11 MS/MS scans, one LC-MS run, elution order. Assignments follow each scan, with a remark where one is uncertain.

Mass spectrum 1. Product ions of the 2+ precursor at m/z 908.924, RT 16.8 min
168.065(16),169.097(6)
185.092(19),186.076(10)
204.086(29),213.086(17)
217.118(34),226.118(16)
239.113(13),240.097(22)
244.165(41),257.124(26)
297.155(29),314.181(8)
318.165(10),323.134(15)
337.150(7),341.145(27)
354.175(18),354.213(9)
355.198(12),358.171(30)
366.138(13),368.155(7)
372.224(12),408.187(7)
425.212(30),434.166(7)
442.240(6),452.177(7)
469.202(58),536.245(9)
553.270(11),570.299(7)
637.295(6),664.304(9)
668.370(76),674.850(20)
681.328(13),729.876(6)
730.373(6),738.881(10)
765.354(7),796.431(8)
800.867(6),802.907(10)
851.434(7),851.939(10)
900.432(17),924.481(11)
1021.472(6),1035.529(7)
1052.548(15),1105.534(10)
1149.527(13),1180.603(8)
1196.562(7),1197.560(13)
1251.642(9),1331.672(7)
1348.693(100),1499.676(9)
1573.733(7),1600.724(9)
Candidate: AAQQAASSSGQGQQAQTPT
Estimated confidence: 35%
Lower-ranked matches: none of these (prob. 65%)
Assignments: 217.118 (y2), 318.165 (y3), 1499.676 (b16), 1600.724 (b17)

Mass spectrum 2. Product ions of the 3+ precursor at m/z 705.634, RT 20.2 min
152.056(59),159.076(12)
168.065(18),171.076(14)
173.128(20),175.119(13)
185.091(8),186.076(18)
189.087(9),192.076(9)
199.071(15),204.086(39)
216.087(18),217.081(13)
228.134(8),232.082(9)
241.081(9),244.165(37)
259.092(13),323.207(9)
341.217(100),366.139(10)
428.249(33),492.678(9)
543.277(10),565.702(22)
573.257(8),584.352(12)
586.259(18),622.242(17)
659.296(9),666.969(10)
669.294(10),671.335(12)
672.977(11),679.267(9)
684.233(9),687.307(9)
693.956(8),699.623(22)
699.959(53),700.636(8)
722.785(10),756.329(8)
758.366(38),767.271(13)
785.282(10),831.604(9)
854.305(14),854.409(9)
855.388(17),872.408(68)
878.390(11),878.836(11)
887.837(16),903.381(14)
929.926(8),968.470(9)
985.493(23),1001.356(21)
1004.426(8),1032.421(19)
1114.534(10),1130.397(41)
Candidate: RSAS[Phospho]SDTSEELNSQDSPPK
Estimated confidence: 40%
Lower-ranked matches: RSASS[Phospho]DTSEELNSQDSPPK (prob. 30%); RS[Phospho]ASSDTSEELNSQDSPPK (prob. 25%)
The peaks do not settle the modification site.
Assignments (best match): 159.076 (SA internal), 171.076 (TS-H2O internal), 185.091 (SP internal), 189.087 (TS internal), 199.071 (DT-H2O internal), 217.081 (DT internal), 228.134 (LN internal), 241.081 (EE-H2O internal), 244.165 (y2), 259.092 (EE internal), 323.207 (y3-H2O), 341.217 (y3), 428.249 (y4), 543.277 (y5), 565.702 (b10++), 573.257 (b11-H3PO4++), 586.259 (b6-H3PO4), 622.242 (b11++), 671.335 (y6), 672.977 (prec-H3PO4+++), 679.267 (b12++), 684.233 (b6), 687.307 (b7-H3PO4), 699.623 (prec-H2O+++), 699.959 (prec-NH3+++), 722.785 (b13++), 758.366 (y7), 767.271 (b7-H2O), 785.282 (b7), 854.305 (b8-H2O), 855.388 (y8-NH3), 872.408 (y8), 878.836 (b16-H2O++), 887.837 (b16++), 903.381 (b9-H3PO4), 968.470 (y9-NH3), 985.493 (y9), 1001.356 (b9), 1032.421 (b10-H3PO4), 1114.534 (y10), 1130.397 (b10)

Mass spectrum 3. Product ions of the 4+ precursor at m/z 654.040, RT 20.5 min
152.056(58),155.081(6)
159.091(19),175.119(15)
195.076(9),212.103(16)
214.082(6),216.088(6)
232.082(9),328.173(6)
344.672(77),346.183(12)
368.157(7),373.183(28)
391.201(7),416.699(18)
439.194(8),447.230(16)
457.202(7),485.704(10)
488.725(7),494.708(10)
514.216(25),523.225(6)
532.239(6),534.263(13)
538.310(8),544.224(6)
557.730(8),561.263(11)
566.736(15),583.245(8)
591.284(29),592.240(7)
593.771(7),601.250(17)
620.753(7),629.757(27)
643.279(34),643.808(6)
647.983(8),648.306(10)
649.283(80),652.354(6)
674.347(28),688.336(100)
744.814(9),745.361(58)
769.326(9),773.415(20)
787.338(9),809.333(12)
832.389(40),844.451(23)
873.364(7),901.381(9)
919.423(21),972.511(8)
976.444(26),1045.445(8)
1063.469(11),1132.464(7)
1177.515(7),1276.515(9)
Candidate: RNGPLNESQEDEEDSEHGTSLNR
Estimated confidence: 90%
Lower-ranked matches: none close
Monoisotopic mass: 2612.1335 Da; Explained intensity: 6%; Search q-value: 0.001; Order not shown by the fragments: R1-G3, P4-L5, D11-N22
Assignments: 175.119 (y1), 328.173 (b3), 391.201 (b7++), 538.310 (b5), 652.354 (b6), 744.814 (y13++), 809.333 (y14++), 873.364 (y15++)

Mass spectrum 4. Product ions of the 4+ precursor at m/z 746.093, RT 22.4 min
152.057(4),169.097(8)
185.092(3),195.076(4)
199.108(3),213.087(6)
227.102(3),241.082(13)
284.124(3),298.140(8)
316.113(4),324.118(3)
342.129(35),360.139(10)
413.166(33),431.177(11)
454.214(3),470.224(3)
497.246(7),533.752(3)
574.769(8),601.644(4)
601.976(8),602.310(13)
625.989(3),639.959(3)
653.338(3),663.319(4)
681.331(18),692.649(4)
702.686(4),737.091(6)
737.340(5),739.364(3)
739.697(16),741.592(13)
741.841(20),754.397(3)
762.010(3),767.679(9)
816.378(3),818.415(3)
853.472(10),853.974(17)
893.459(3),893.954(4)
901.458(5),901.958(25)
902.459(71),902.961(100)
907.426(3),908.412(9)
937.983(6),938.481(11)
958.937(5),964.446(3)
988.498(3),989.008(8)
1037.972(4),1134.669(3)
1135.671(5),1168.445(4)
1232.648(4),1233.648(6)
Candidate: RPGGEPSPEGTTGQSYN[Deamidated]QYSQRYHQR
Estimated confidence: 30%
Lower-ranked matches: RPGGEPSPEGTTGQSYNQYSQ[Deamidated]RYHQR (prob. 5%); RPGGEPSPEGTTGQSYNQYSQRYHQ[Deamidated]R (prob. 5%); RPGGEPSPEGTTGQ[Deamidated]SYNQYSQRYHQR (prob. 5%); none of these (prob. 55%)
The peaks do not settle the modification site.
Assignments (best match): 454.214 (b9++), 497.246 (b5), 574.769 (b12-H2O++), 653.338 (a7), 663.319 (b7-H2O), 681.331 (b7), 741.592 (prec-H2O++++), 741.841 (prec-NH3++++), 767.679 (y19+++), 907.426 (b9), 908.412 (y14++), 958.937 (y15++), 964.446 (b10), 1037.972 (y17++)

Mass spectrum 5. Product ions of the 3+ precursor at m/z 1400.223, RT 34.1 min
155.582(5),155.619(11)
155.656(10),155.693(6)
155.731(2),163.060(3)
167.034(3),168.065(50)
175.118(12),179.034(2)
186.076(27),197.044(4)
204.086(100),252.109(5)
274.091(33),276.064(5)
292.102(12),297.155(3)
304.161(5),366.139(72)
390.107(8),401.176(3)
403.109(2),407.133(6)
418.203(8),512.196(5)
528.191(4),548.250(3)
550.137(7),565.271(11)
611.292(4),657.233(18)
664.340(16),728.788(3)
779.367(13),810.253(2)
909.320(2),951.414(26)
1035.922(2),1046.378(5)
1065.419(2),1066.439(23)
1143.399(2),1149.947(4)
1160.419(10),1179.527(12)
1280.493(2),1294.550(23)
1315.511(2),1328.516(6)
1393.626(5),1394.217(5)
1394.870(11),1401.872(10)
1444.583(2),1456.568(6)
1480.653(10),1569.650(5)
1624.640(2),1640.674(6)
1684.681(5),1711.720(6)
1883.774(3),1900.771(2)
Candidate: C[Carbamidomethyl]DNC[Carbamidomethyl]PYVHNPAQIDTDNN[Deamidated]GEGDAC[Carbamidomethyl]SVDIDGDDVFNER
Estimated confidence: 85%
Lower-ranked matches: C[Carbamidomethyl]DNC[Carbamidomethyl]PYVHNPAQIDTDN[Deamidated]NGEGDAC[Carbamidomethyl]SVDIDGDDVFNER (prob. 10%)
The peaks do not settle the modification site.
Monoisotopic mass: 4197.6495 Da; Explained intensity: 40%; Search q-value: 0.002; Order not shown by the fragments: C1-D2, P5-Y6, P10-A11, T15-D16, N17-N18, G19-E20, G21-D22, G30-D31
Assignments (best match): 175.118 (y1), 276.064 (b2), 297.155 (PAQ internal), 304.161 (y2), 390.107 (b3), 401.176 (y3-NH3), 403.109 (DGDD internal), 418.203 (y3), 548.250 (y4-NH3), 550.137 (b4), 565.271 (y4), 611.292 (PYVHN internal), 664.340 (y5), 728.788 (b12++), 779.367 (y6), 810.253 (b6), 909.320 (b7), 951.414 (y8), 1046.378 (b8), 1065.419 (b18++), 1066.439 (y9), 1143.399 (b9-NH3), 1149.947 (y21++), 1160.419 (b9), 1179.527 (y10), 1294.550 (y11), 1315.511 (y24++), 1328.516 (b11), 1393.626 (y12), 1394.217 (prec-H2O+++), 1456.568 (b12), 1480.653 (y13), 1569.650 (b13), 1640.674 (y14), 1684.681 (b14), 1711.720 (y15), 1883.774 (y17)

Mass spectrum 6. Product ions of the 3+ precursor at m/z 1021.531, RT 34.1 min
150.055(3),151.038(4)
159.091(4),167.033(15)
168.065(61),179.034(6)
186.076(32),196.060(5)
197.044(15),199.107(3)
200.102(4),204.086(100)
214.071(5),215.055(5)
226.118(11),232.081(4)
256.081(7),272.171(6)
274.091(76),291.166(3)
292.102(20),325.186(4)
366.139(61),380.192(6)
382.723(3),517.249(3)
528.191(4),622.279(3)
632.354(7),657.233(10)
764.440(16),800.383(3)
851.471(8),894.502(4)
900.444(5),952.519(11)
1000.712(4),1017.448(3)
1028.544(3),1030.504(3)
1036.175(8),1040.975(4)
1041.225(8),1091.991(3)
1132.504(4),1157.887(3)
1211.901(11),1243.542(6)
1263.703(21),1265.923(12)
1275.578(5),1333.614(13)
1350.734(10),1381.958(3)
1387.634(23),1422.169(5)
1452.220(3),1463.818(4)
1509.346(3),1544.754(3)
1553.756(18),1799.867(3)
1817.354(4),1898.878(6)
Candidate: AQTQSSGPQTSTTPQVLSPTITSPPNALPR
Estimated confidence: 90%
Lower-ranked matches: none close
Monoisotopic mass: 3061.5680 Da; Explained intensity: 14%; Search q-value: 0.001; Order not shown by the fragments: A1-Q2, T3-T13, P14-V16, P19-I21, P24-L28, P29-R30
Assignments: 200.102 (b2), 272.171 (y2), 382.723 (y7++), 632.354 (y12++), 764.440 (y7), 851.471 (y8), 894.502 (y17++), 952.519 (y9), 1263.703 (y12), 1275.578 (b13), 1350.734 (y13), 1463.818 (y14), 1799.867 (b18)

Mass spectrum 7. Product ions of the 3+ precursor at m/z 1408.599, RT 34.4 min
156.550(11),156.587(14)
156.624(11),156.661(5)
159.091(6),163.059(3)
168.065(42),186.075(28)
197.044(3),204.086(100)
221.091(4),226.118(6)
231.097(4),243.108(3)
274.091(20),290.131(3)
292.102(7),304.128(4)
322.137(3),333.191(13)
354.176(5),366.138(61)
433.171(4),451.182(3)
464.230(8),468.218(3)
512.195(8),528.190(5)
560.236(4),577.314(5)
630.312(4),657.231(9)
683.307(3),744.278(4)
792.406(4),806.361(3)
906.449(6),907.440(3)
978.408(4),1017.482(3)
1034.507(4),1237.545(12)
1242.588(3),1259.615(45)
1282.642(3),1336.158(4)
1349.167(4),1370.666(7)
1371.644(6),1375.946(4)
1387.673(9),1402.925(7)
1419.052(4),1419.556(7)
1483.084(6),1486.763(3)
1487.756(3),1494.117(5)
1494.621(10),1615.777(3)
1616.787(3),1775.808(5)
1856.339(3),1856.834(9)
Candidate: YGTELNQGDMKPPSY[Phospho]DSDEGNETEVQPQQNSQLMWK
Estimated confidence: 35%
Lower-ranked matches: YGTELNQGDMKPPSYDS[Phospho]DEGNETEVQPQQNSQLMWK (prob. 25%); YGTELNQGDMKPPS[Phospho]YDSDEGNETEVQPQQNSQLMWK (prob. 20%); YGTELNQGDMKPPSYDSDEGNET[Phospho]EVQPQQNSQLMWK (prob. 5%)
The peaks do not settle the modification site.
Assignments (best match): 159.091 (Imm-W), 221.091 (b2), 304.128 (b3-H2O), 322.137 (b3), 333.191 (y2), 354.176 (QPQ internal), 433.171 (b4-H2O), 451.182 (b4), 464.230 (y3), 468.218 (PQQN internal), 577.314 (y4), 630.312 (y10++), 683.307 (PQQNSQ internal), 792.406 (y6), 806.361 (b7), 906.449 (y7), 978.408 (b9), 1017.482 (y8-NH3), 1034.507 (y8), 1237.545 (b11), 1242.588 (y10-NH3), 1259.615 (y10), 1375.946 (prec-H3PO4+++), 1387.673 (y11), 1402.925 (prec-NH3+++), 1419.052 (b25++), 1419.556 (b25++ isotope), 1483.084 (b26++), 1494.117 (y25++), 1494.621 (y25++ isotope), 1615.777 (y13), 1616.787 (y13 isotope)

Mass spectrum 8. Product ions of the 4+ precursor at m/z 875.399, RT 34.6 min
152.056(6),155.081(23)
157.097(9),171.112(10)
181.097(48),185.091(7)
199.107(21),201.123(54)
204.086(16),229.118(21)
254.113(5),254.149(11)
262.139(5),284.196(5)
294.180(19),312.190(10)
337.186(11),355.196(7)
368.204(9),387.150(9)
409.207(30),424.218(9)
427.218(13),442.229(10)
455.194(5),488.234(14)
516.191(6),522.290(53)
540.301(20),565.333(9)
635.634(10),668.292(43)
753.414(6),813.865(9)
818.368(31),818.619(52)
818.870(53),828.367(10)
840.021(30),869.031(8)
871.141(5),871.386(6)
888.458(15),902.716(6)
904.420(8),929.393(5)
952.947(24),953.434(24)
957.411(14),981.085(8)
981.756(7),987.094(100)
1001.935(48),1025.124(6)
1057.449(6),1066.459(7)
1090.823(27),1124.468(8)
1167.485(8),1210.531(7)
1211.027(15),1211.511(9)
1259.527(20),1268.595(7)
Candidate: DLPTIPGVTSPSSDEPPMEASQSHLRNS[Phospho]PEDK
Estimated confidence: 55%
Lower-ranked matches: DLPTIPGVTSPSSDEPPMEAS[Phospho]QSHLRNSPEDK (prob. 10%); DLPTIPGVTSPSSDEPPMEASQS[Phospho]HLRNSPEDK (prob. 10%); none of these (prob. 25%)
The peaks do not settle the modification site.
Assignments (best match): 155.081 (PG internal), 157.097 (GV internal), 171.112 (PT-CO internal), 181.097 (PT-H2O internal), 185.091 (SP internal), 199.107 (PT internal), 201.123 (a2), 229.118 (b2), 254.149 (PGV internal), 262.139 (y2), 294.180 (LPT-H2O internal), 312.190 (LPT internal), 355.196 (PGVT internal), 387.150 (PSSD internal), 409.207 (b4-H2O), 427.218 (b4), 442.229 (PGVTS internal), 455.194 (EPPM internal), 488.234 (y4), 516.191 (PSSDE internal), 522.290 (b5-H2O), 540.301 (b5), 565.333 (PTIPGV internal), 668.292 (y17+++), 818.368 (y30++++), 818.619 (y30++++ isotope), 818.870 (y30++++ 2nd isotope), 840.021 (y22+++), 869.031 (y23+++), 871.141 (prec-NH3++++), 871.386 (prec-NH3++++ isotope), 902.716 (y24+++), 904.420 (y16-H3PO4++), 952.947 (y17-H3PO4++), 987.094 (y27+++), 1001.935 (y17++), 1057.449 (y18-H2O++), 1066.459 (y18++), 1090.823 (y30+++), 1167.485 (y20++), 1210.531 (y22-H3PO4++), 1211.027 (y22-H3PO4++ isotope), 1259.527 (y22++)

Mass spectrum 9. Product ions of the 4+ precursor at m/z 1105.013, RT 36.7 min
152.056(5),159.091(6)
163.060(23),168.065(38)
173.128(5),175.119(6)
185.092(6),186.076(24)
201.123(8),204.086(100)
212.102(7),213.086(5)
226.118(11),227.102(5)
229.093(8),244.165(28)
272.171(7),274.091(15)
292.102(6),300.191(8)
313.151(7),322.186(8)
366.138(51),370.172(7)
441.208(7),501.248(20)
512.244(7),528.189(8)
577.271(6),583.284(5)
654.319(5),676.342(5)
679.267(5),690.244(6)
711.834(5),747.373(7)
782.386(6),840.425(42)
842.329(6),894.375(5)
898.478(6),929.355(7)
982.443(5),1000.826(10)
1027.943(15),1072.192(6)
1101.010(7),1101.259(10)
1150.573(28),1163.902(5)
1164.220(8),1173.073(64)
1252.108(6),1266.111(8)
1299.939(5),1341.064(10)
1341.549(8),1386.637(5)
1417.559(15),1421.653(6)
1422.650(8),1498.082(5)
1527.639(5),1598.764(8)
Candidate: NNEGTYYSPNYN[Deamidated]PQSRSVPPSASHVAPTETFTYEWTVPK
Estimated confidence: 20%
Lower-ranked matches: NNEGTYYSPN[Deamidated]YNPQSRSVPPSASHVAPTETFTYEWTVPK (prob. 20%); NNEGTYYSPNYNPQ[Deamidated]SRSVPPSASHVAPTETFTYEWTVPK (prob. 15%); none of these (prob. 45%)
The peaks do not settle the modification site.
Assignments (best match): 159.091 (Imm-W), 229.093 (b2), 244.165 (y2), 313.151 (PQS internal), 577.271 (PPSASH internal), 679.267 (b6), 782.386 (y21+++), 842.329 (b7), 929.355 (b8), 1027.943 (b18-H2O++), 1173.073 (y21++), 1266.111 (y23++), 1598.764 (y13)

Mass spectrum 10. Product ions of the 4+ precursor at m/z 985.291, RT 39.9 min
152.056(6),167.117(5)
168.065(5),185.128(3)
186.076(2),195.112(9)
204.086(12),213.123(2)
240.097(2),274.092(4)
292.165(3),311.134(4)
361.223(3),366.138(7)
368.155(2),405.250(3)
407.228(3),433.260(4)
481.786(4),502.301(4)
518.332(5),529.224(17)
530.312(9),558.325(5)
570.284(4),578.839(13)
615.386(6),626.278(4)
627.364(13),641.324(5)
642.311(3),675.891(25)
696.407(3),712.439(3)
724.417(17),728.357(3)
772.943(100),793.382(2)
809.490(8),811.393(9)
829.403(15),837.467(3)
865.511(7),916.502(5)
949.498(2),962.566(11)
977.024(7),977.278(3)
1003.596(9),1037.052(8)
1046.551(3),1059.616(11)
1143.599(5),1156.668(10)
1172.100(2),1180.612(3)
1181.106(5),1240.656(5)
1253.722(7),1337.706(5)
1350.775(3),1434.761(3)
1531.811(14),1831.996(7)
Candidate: GFLALLGLQHTKDVRPAPAEEPLPDDNQAIQLQTLK picked at isotope +1
Estimated confidence: 60%
Lower-ranked matches: none of these (prob. 40%)
Assignments: 502.301 (b5), 578.839 (y10++), 615.386 (b6), 712.439 (y6-H2O), 1156.668 (y10)

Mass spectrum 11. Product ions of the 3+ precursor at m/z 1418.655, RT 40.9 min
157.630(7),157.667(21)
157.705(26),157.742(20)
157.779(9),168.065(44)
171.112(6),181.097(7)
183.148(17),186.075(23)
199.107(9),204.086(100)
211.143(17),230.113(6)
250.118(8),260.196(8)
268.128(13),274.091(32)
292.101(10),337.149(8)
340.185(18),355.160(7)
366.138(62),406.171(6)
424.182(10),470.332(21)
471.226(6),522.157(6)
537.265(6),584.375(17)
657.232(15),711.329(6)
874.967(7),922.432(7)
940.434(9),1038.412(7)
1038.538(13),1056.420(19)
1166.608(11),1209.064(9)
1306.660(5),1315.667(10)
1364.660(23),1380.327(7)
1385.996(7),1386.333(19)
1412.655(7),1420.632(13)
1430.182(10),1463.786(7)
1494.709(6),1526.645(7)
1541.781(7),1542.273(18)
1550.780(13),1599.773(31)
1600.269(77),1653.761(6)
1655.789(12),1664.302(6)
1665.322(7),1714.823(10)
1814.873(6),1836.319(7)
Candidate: SSS[Phospho]PTSSLTQPIEMPTLSSS[Phospho]PTEERPTVGPGQQDNPLLK
Estimated confidence: 30%
Lower-ranked matches: SSS[Phospho]PTSSLTQPIEMPTLS[Phospho]SSPTEERPTVGPGQQDNPLLK (prob. 10%); S[Phospho]SSPTSSLTQPIEMPTLSSS[Phospho]PTEERPTVGPGQQDNPLLK (prob. 10%); SSS[Phospho]PTSSLTQPIEMPTLSS[Phospho]SPTEERPTVGPGQQDNPLLK (prob. 10%); none of these (prob. 40%)
The peaks do not settle the modification site.
Assignments (best match): 260.196 (y2), 340.185 (PIE internal), 470.332 (y4), 471.226 (PIEM internal), 522.157 (b5-H2O), 584.375 (y5), 874.967 (y16++), 1038.412 (b10-H2O), 1038.538 (y19++), 1056.420 (b10), 1166.608 (y11), 1209.064 (y22++), 1315.667 (y25-H3PO4++), 1364.660 (y25++), 1385.996 (prec-H3PO4+++), 1386.333 (prec-H3PO4+++ isotope), 1412.655 (prec-H2O+++), 1430.182 (y26++), 1463.786 (y14), 1494.709 (y27++), 1526.645 (b14), 1550.780 (y29-H3PO4++), 1599.773 (y29++), 1600.269 (y29++ isotope), 1665.322 (y31-H3PO4++)

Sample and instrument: Protease used: trypsin. Fragmentation = HCD.